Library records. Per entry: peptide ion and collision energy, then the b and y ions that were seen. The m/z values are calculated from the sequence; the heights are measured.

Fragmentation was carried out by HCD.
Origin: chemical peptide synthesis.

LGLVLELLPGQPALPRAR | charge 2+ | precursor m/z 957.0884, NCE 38
(1062.617 : 999) (y10)
(284.197 : 559) (b3)
(625.392 : 410) (b6)
(383.265 : 320) (b4)
(531.812 : 320) (y10++)
(175.119 : 270) (y1)
(780.484 : 250) (y7)
(499.310 : 180) (y4)
(738.476 : 170) (b7)
(1175.701 : 160) (y11)
(644.896 : 150) (y12++)
(171.113 : 110) (b2)
(496.349 : 110) (b5)
(588.354 : 110) (y11++)
(1288.785 : 90) (y12)
(1417.827 : 90) (y13)
(1133.693 : 80) (b11)
(765.959 : 70) (y14++)
(815.494 : 70) (y15++)
(965.564 : 70) (y9)
(246.156 : 60) (y2)
(709.417 : 30) (y13++)
(900.546 : 20) (y17++)

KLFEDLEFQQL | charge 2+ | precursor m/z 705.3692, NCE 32
(875.451 : 999) (b7)
(260.160 : 410) (y2)
(1022.519 : 380) (b8)
(746.408 : 300) (b6)
(1150.578 : 260) (b9)
(633.324 : 220) (b5)
(132.102 : 160) (y1)
(518.297 : 130) (b4)
(389.255 : 110) (b3)
(242.186 : 60) (b2)
(388.219 : 50) (y3)
(438.229 : 50) (b7++)
(639.822 : 40) (b10++)
(511.763 : 30) (b8++)
(535.287 : 30) (y4)
(1278.636 : 30) (b10)
(575.793 : 20) (b9++)

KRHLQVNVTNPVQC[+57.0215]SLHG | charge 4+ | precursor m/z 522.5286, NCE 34
(595.841 : 999) (b10++)
(213.098 : 210) (y2)
(488.296 : 210) (b8++)
(701.304 : 200) (y6)
(438.762 : 150) (b7++)
(538.820 : 120) (b9++)
(573.245 : 90) (y5)
(413.214 : 70) (y4)
(449.216 : 50) (y8++)
(326.182 : 40) (y3)
(644.368 : 30) (b11++)
(351.155 : 20) (y6++)
(381.740 : 20) (b6++)
(663.405 : 20) (b5)
(800.372 : 20) (y7)
(397.563 : 10) (b10+++)
(535.346 : 10) (b4)
(762.473 : 10) (b6)

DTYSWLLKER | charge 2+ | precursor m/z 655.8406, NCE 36
(931.536 : 999) (y7)
(658.425 : 819) (y5)
(545.341 : 649) (y4)
(844.504 : 649) (y6)
(175.119 : 350) (y1)
(432.257 : 300) (y3)
(1094.599 : 300) (y8)
(217.082 : 240) (b2)
(304.162 : 140) (y2)
(466.272 : 140) (y7++)
(547.803 : 130) (y8++)
(422.756 : 110) (y6++)
(467.177 : 100) (b4)
(380.145 : 70) (b3)
(329.716 : 30) (y5++)
(598.327 : 30) (y9++)

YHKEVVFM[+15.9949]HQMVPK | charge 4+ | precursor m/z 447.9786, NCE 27
(244.166 : 999) (y2)
(517.252 : 622) (y8++)
(443.717 : 396) (y7++)
(542.615 : 377) (y13+++)
(439.213 : 358) (b10+++)
(301.130 : 283) (b2)
(658.316 : 264) (b10++)
(329.171 : 245) (b5++)
(723.836 : 245) (b11++)
(558.267 : 226) (b4)
(594.287 : 226) (b9++)
(657.336 : 226) (b5)
(147.113 : 189) (y1)
(378.706 : 189) (b6++)
(566.786 : 189) (y9++)
(602.333 : 189) (y5)
(474.274 : 151) (y4)
(739.392 : 151) (y6)
(370.200 : 113) (y6++)
(343.234 : 94) (y3)
(378.193 : 94) (y9+++)
(429.224 : 94) (b3)
(496.928 : 94) (y12+++)
(773.371 : 94) (b12++)
(301.670 : 75) (y5++)
(279.637 : 38) (b4++)
(396.527 : 38) (b9+++)
(482.893 : 38) (b11+++)
(616.320 : 38) (y10++)

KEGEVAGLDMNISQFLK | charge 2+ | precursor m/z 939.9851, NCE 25
(980.523 : 999) (y8)
(1265.656 : 863) (y11)
(899.447 : 840) (b9)
(1095.550 : 818) (y9)
(1336.693 : 818) (y12)
(543.277 : 726) (b5)
(614.314 : 704) (b6)
(784.420 : 681) (b8)
(810.390 : 522) (b15++)
(622.356 : 454) (y5)
(875.938 : 386) (y16++)
(1257.614 : 386) (b12)
(260.197 : 363) (y2)
(866.932 : 363) (b16++)
(407.265 : 227) (y3)
(736.856 : 182) (b14++)
(444.209 : 159) (b4)
(535.324 : 159) (y4)
(1030.487 : 159) (b10)
(147.113 : 136) (y1)
(849.483 : 136) (y7)
(1619.773 : 136) (b15)
(671.336 : 114) (b7)
(1144.530 : 114) (b11)

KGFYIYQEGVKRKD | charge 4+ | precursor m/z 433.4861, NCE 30
(561.799 : 999) (y9++)
(496.255 : 729) (b4)
(609.340 : 260) (b5)
(831.468 : 210) (y7)
(480.267 : 180) (y8++)
(702.426 : 150) (y6)
(333.192 : 110) (b3)
(134.045 : 100) (y1)
(618.341 : 100) (y10++)
(416.238 : 90) (y7++)
(546.336 : 70) (y4)
(262.140 : 60) (y2)
(351.716 : 60) (y6++)
(374.868 : 50) (y9+++)
(418.241 : 50) (y3)
(186.124 : 30) (b2)